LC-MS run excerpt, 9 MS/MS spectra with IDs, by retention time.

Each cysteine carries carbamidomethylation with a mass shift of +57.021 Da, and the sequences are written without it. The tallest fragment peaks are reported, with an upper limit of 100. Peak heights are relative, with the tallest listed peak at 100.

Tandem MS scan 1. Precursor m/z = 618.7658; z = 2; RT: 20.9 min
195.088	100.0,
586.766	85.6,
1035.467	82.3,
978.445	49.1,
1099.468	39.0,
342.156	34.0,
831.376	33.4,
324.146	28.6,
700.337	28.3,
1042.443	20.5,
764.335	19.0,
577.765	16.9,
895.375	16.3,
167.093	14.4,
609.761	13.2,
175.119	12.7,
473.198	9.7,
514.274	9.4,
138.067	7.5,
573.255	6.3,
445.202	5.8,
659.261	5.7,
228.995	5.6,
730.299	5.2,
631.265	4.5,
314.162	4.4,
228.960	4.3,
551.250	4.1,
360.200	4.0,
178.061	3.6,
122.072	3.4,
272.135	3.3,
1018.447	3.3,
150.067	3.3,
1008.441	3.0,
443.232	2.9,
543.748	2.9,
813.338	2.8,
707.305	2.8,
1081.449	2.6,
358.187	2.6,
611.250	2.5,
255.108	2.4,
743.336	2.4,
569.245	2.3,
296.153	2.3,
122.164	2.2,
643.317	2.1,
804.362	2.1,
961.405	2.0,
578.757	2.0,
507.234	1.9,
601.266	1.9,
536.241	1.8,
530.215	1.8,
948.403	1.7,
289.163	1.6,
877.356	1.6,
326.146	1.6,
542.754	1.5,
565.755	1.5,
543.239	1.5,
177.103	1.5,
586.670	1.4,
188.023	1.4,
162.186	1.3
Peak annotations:
- y1 +R, 175.12
- y2 +N, 289.16
- y3 +A, 360.20
- y7, 764.34
- y8 +M, 895.38
- y9 +F, 1042.44
- y10 +G, 1099.47
- b2 +HG, 195.09
- b3 +F, 342.16
- b4 +M, 473.20
- b5 +G, 530.22
- b6 +E, 659.26
- y2-NH3, 272.14
- y10-H2O, 1081.45
- b3-H2O, 324.15
- a2, 167.09
- a3, 314.16
- a4, 445.20
- a6, 631.27
- prec-H2O^2, 609.76
Shortlist: {"HGFMGESMANR": "99%"}
Share of listed intensity explained: 45%

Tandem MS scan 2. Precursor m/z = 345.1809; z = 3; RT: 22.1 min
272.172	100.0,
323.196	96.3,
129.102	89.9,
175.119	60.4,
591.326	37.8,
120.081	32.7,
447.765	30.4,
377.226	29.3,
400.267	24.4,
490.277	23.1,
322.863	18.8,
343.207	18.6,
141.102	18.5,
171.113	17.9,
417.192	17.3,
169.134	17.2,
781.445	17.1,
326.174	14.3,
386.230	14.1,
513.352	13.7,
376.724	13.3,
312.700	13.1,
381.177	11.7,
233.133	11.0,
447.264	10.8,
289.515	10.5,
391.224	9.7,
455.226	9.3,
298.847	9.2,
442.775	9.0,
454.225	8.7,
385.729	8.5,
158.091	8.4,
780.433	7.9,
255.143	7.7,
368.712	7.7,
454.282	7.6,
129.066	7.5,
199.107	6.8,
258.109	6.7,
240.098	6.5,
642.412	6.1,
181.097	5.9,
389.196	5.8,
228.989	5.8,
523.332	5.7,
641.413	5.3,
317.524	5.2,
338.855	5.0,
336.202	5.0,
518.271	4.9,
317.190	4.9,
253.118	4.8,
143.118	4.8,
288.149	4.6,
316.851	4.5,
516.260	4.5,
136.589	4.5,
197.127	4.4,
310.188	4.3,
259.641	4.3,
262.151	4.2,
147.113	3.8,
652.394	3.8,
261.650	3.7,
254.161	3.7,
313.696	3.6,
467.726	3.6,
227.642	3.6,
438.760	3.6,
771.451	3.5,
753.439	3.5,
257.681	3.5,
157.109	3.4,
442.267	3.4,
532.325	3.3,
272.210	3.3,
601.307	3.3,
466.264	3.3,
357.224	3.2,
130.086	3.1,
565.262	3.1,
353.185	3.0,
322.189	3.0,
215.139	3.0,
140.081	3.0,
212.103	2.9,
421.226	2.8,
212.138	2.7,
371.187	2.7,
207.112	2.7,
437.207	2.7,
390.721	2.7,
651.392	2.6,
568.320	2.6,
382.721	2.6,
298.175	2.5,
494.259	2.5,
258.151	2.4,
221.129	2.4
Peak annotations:
- y1 +R, 175.12
- y3 +VM(ox), 421.23
- y4 +P, 518.27
- y4^2, 259.64
- b2 +RM, 288.15
- b3 +E, 417.19
- b4 +V, 516.26
- y1-H2O, 157.11
- y1-NH3, 158.09
- y3-CH4SO, 357.22
- y4-CH4SO^2, 227.64
- a3, 389.20
Shortlist: {"RMEVPVM(ox)R": "90%"}
Share of listed intensity explained: 11%

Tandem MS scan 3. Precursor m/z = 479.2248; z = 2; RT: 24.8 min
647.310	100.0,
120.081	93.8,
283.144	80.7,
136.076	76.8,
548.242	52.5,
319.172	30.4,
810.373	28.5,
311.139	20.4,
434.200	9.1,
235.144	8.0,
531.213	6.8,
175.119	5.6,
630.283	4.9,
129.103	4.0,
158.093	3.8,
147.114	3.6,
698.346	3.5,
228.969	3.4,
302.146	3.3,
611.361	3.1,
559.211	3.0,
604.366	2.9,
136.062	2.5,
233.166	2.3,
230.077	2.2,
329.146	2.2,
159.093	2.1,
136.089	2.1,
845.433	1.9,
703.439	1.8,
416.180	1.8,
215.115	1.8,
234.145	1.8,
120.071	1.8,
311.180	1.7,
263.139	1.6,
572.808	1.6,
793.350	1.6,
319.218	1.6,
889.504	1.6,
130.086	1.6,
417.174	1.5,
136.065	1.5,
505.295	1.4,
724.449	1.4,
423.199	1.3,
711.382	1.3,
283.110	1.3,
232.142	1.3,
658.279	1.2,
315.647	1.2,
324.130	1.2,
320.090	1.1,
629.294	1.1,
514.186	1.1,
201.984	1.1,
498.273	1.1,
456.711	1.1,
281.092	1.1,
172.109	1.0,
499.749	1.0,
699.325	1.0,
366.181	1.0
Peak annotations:
- y1 +R, 175.12
- y2 +G, 232.14
- y3 +S, 319.17
- y4 +D, 434.20
- y5 +N, 548.24
- y6 +V, 647.31
- y7 +Y, 810.37
- b2 +FY, 311.14
- y1-NH3, 158.09
- y2-NH3, 215.12
- y3-NH3, 302.15
- y4-NH3, 417.17
- y5-NH3, 531.21
- y6-H2O, 629.29
- y6-NH3, 630.28
- y6-NH3^2, 315.65
- y7-NH3, 793.35
- a2, 283.14
- int(ND), 230.08
- int(YV-CO), 235.14
- int(YV), 263.14
- int(VND), 329.15
- int(VNDS), 416.18
- immonium F, 120.08
- immonium Y, 136.08
Shortlist: {"FYVNDSGR": "99%"}
Share of listed intensity explained: 89%

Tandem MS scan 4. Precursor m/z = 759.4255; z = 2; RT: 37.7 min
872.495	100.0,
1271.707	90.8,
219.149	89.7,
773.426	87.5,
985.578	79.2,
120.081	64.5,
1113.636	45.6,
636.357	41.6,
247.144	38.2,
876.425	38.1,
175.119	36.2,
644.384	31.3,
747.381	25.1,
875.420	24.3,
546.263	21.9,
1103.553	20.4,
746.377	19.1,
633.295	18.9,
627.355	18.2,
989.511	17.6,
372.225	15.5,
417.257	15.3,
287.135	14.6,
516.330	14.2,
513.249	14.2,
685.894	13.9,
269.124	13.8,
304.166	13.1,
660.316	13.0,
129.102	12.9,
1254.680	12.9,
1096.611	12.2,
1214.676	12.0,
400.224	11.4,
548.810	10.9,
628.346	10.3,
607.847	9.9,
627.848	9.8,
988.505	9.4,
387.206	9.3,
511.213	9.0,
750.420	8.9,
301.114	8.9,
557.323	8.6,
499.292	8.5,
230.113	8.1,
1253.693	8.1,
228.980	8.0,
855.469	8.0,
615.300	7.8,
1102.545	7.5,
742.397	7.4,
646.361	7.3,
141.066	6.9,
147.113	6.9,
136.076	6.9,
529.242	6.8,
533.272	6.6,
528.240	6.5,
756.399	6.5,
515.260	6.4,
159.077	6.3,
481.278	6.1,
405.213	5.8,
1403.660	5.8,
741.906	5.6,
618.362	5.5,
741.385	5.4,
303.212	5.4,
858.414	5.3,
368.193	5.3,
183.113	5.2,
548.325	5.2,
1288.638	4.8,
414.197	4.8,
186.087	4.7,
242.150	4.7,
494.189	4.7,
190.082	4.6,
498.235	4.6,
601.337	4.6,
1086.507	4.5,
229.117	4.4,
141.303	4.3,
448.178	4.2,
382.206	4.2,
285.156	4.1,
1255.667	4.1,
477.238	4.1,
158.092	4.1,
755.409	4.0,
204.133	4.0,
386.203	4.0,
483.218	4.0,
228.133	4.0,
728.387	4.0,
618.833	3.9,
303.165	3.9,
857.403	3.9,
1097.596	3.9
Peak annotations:
- y1 +R, 175.12
- y2 +K, 303.21
- y3 +N, 417.26
- y4 +V, 516.33
- y5 +Q, 644.38
- y6 +E, 773.43
- y7 +V, 872.50
- y8 +L, 985.58
- y9 +Q, 1113.64
- y9^2, 557.32
- y10 +T, 1214.68
- y10^2, 607.85
- y11 +G, 1271.71
- y11^2, 636.36
- y12^2 +V, 685.89
- b2 +FV, 247.14
- b3 +G, 304.17
- b4 +T, 405.21
- b5 +Q, 533.27
- b6 +L, 646.36
- y1-NH3, 158.09
- y5-NH3, 627.36
- y6-H2O, 755.41
- y6-NH3, 756.40
- y7-NH3, 855.47
- y9-NH3, 1096.61
- y9-NH3^2, 548.81
- y11-H2O, 1253.69
- y11-NH3, 1254.68
- y11-NH3^2, 627.85
- b4-H2O, 387.21
- b5-H2O, 515.26
- b6-H2O, 628.35
- a2, 219.15
- a6, 618.36
- prec-H2O^2, 750.42
- int(GT-H2O), 141.07
- int(GT), 159.08
- int(QV), 228.13
- int(VE), 229.12
- int(TQ), 230.11
- int(QL), 242.15
- int(GTQ-H2O), 269.12
- int(GTQ), 287.14
- int(VGTQ), 386.20
- immonium F, 120.08
Shortlist: {"FVGTQLVEQVNKR": "99%"}
Share of listed intensity explained: 68%

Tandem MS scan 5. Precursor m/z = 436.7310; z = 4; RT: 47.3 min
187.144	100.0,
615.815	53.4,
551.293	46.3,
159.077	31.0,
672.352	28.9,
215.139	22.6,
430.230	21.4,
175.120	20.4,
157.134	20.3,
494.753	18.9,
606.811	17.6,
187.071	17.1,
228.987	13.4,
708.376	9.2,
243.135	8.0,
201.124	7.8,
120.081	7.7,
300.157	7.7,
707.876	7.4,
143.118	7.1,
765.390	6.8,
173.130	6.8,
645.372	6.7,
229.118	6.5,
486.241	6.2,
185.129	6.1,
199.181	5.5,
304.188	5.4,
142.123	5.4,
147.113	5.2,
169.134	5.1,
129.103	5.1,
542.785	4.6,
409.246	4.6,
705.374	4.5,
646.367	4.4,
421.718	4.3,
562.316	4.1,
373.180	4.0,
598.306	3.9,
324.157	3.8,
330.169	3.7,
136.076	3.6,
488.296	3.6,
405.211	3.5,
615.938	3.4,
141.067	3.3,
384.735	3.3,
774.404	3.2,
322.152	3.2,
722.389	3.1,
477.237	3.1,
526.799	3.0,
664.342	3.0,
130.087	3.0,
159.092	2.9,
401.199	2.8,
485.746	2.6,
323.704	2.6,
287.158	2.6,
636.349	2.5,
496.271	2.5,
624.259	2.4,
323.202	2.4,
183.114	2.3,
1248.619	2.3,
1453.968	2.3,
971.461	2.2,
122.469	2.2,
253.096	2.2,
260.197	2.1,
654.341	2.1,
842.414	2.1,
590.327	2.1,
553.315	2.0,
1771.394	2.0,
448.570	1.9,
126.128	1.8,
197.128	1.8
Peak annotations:
- y1 +R, 175.12
- y4^2 +IYR, 304.19
- y5 +D, 722.39
- y6^2 +H, 430.23
- y6^3, 287.16
- y7^2 +E, 494.75
- y8^2 +I, 551.29
- y9^2 +E, 615.82
- y10^2 +L, 672.35
- y10^3, 448.57
- y11^2 +A, 707.88
- y12^2 +D, 765.39
- b2 +TL, 215.14
- b3 +D, 330.17
- b4 +A, 401.20
- y5-NH3, 705.37
- y6-NH3, 842.41
- y6-NH3^2, 421.72
- y7-NH3, 971.46
- y7-H2O^2, 485.75
- y7-NH3^2, 486.24
- y8-NH3^2, 542.79
- y9-H2O^2, 606.81
- b2-H2O, 197.13
- b5-H2O, 496.27
- a2, 187.14
- int(AL-CO), 157.13
- int(DA-CO), 159.08
- int(AL), 185.13
- int(DA), 187.07
- int(LD-CO), 201.12
- int(LD), 229.12
- int(LE), 243.14
- int(LDA), 300.16
- immonium Y, 136.08
- y11^2 isotope, 708.38
Shortlist: {"TLDALEIEHDIYRR": "99%"}
Share of listed intensity explained: 76%

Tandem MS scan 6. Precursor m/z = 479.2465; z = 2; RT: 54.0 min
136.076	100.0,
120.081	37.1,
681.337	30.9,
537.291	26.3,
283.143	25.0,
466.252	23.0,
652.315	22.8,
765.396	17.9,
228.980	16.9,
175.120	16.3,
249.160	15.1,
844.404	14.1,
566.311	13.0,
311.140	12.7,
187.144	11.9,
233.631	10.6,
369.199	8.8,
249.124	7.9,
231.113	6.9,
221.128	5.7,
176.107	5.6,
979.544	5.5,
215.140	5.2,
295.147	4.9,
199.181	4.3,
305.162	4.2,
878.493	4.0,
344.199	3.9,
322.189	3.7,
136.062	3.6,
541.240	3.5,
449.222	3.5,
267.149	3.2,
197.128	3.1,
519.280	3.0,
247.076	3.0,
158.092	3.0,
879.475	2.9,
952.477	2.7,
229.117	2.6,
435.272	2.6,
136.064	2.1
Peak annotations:
- y1 +R, 175.12
- y2 +F, 322.19
- y3 +I, 435.27
- y4 +M, 566.31
- y5 +D, 681.34
- y6 +Y, 844.40
- y1-NH3, 158.09
- y2-NH3, 305.16
- a2, 249.16
- int(DM), 247.08
- immonium F, 120.08
- immonium Y, 136.08
Shortlist: {"LYDMIFR": "99%"}
Share of listed intensity explained: 48%
Probably co-isolated: YFFTIIDAPGHR [z=3] - b2 311.14, y3 369.20, y4 466.25, y5 537.29, y6 652.32

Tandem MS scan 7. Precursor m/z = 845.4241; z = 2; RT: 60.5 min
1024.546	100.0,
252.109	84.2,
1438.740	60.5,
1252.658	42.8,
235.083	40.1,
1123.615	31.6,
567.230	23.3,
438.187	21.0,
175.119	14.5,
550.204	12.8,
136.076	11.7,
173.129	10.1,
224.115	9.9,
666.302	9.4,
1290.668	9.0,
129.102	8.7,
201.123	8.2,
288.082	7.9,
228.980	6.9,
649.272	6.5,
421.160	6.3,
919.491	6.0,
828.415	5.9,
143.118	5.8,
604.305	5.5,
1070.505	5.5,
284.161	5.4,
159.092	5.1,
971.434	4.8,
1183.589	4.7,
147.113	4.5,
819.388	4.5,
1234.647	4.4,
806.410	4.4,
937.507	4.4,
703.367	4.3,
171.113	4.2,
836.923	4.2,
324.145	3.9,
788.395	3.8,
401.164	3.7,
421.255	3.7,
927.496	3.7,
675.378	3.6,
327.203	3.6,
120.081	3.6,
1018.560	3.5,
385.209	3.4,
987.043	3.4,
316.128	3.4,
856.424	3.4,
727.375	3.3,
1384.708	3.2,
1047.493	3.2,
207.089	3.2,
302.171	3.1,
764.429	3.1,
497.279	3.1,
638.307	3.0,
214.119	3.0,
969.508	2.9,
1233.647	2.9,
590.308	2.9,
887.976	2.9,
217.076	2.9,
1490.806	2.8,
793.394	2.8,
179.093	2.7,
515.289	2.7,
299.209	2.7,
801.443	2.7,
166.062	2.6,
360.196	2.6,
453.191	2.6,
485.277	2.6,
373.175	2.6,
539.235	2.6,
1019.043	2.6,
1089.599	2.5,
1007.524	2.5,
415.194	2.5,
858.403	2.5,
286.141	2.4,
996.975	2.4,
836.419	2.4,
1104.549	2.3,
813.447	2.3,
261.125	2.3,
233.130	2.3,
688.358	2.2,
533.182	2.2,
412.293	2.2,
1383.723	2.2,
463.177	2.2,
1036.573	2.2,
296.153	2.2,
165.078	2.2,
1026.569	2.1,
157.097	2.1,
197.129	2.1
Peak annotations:
- y1 +R, 175.12
- y3 +VF, 421.26
- y6 +TLE, 764.43
- y7 +Y, 927.50
- y8 +P, 1024.55
- y9 +V, 1123.62
- y10 +E, 1252.66
- y11 +W, 1438.74
- y12^2 +H, 788.40
- b2 +NH, 252.11
- b3 +W, 438.19
- b4 +E, 567.23
- b5 +V, 666.30
- y8-NH3, 1007.52
- y10-H2O, 1234.65
- b2-NH3, 235.08
- b3-NH3, 421.16
- b4-NH3, 550.20
- b5-NH3, 649.27
- b6-H2O^2, 373.18
- a2, 224.12
- a4, 539.24
- a5, 638.31
- prec-H2O^2, 836.42
- int(VP), 197.13
- int(PY-CO), 233.13
- int(PY), 261.13
- int(HW-CO), 296.15
- int(WE), 316.13
- int(HW), 324.15
- int(WEV), 415.19
- int(HWE), 453.19
- int(PYTLEV), 703.37
- immonium F, 120.08
- immonium Y, 136.08
- immonium W, 159.09
- prec-H2O^2 isotope, 836.92
Shortlist: {"NHWEVPYTLEVFR": "99%"}
Share of listed intensity explained: 70%

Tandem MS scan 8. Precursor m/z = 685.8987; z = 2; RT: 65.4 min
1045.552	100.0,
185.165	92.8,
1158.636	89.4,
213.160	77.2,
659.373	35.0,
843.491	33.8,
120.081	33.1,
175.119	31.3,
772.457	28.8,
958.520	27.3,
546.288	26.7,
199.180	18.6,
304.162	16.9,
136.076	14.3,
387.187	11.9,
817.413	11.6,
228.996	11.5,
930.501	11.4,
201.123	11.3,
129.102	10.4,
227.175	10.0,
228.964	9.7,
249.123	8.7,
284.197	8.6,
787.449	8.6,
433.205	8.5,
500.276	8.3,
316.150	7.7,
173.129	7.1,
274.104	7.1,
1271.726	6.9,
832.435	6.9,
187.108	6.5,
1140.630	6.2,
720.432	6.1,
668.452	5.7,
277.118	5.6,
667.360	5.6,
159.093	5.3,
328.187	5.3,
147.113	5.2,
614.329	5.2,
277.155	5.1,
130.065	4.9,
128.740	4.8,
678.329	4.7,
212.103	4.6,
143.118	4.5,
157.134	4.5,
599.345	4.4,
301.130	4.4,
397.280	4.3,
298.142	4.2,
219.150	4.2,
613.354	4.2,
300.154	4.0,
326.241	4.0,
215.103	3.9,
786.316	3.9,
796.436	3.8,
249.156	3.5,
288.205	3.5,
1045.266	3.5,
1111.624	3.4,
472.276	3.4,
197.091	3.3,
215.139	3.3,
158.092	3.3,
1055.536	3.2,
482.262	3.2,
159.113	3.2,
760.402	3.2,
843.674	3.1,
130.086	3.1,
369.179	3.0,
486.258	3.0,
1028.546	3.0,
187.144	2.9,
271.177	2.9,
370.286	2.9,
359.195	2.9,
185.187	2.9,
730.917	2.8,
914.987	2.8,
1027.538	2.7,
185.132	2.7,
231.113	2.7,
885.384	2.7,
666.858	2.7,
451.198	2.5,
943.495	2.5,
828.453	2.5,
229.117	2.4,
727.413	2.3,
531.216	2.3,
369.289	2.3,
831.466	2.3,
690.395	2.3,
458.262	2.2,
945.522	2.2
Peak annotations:
- y1 +R, 175.12
- y2 +E, 304.16
- y3 +E, 433.21
- y4 +L, 546.29
- y5 +I, 659.37
- y6 +L, 772.46
- y7 +A, 843.49
- y8 +D, 958.52
- y9 +S, 1045.55
- y10 +L, 1158.64
- y11 +L, 1271.73
- b2 +VL, 213.16
- b3 +L, 326.24
- b6 +SDA, 599.35
- y1-NH3, 158.09
- y9-H2O, 1027.54
- y10-H2O, 1140.63
- a2, 185.17
- int(LS-CO), 173.13
- int(LL-CO), 199.18
- int(LS), 201.12
- int(LL), 227.18
- int(SDA), 274.10
- int(LSD-H2O), 298.14
- int(DAL), 300.15
- int(LSD), 316.15
- int(LSDA), 387.19
- y9-H2O isotope, 1028.55
Shortlist: {"VLLSDALILEER": "99%"}
Share of listed intensity explained: 65%

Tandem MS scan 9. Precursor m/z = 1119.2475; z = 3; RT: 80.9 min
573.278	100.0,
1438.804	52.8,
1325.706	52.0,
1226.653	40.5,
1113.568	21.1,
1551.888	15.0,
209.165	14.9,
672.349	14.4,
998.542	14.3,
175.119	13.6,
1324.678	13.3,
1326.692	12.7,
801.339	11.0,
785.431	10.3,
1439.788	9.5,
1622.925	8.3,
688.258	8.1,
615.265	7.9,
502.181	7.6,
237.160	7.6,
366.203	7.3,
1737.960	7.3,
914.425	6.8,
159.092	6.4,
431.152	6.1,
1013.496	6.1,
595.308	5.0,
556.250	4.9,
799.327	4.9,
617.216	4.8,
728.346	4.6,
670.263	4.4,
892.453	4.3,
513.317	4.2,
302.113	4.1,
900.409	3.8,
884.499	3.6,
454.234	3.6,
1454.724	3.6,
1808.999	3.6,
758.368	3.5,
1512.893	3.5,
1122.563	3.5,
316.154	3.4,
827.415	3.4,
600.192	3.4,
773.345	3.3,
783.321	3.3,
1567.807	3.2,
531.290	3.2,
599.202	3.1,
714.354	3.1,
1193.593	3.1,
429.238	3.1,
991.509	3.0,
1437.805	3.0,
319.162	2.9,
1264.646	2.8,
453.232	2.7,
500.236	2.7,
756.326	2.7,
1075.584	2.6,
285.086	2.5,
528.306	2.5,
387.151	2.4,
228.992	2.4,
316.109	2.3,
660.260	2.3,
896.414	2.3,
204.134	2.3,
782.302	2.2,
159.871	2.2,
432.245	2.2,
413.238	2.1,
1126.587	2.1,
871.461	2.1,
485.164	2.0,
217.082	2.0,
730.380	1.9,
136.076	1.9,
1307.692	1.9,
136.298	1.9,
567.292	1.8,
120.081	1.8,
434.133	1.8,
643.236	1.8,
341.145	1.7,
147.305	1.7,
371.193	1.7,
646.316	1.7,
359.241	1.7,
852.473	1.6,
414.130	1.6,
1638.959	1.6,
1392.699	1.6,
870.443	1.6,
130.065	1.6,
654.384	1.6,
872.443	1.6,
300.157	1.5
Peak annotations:
- y1 +R, 175.12
- y3 +IA, 359.24
- y5 +GD, 531.29
- y6 +D, 646.32
- y8 +FV, 892.45
- y9 +V, 991.51
- y10 +M, 1122.56
- y11 +A, 1193.59
- y12 +A, 1264.65
- y14 +GA, 1392.70
- b2 +SE, 217.08
- b3 +V, 316.15
- b4 +L, 429.24
- b5 +V, 528.31
- prec-NH3^3, 1113.57
- immonium F, 120.08
- immonium W, 159.09
Shortlist: {"SEVLVWPVQLLDVSPVSDGAAAMVFVDGDIAR": "90%"}
Share of listed intensity explained: 12%
Probably co-isolated: WDEADAILVLDNVLVPWDR [z=2] - b2 302.11, y4 573.28, y5 672.35, b6 688.26, y6 785.43, b7 801.34, y7 884.50, b8 914.43, y8 998.54, b9 1013.50, b10 1126.59, y10 1226.65, y12 1438.80, b13 1454.72, y13 1551.89, b14 1567.81, y14 1622.93, y15 1737.96, y16 1809.00

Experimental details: Sample conditions: organism: Metallosphaera javensis; material: whole cells; treatment: none (host monoculture). Cleaved with trypsin. Spectra from Orbitrap Exploris 480, fragmentation method HCD.